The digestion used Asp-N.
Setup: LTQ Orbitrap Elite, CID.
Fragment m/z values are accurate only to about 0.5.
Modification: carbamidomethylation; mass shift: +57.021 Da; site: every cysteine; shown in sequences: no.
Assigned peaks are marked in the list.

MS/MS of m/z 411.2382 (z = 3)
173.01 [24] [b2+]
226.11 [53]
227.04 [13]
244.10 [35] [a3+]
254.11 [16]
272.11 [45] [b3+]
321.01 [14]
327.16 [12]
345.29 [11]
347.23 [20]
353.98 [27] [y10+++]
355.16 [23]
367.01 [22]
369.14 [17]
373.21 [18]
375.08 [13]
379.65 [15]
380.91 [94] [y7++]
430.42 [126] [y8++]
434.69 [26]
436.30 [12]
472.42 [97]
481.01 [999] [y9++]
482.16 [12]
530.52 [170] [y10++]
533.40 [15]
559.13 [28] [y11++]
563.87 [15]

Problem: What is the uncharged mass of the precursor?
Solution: 1230.693 Da. Working: subtract the proton mass 1.00728 from the m/z, then multiply by 3.

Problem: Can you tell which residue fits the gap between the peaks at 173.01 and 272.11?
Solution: gap=99.10; residue=valine (V); residue mass=99.07

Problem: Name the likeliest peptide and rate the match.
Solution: DGVTVARSVSLK, near certain, 99%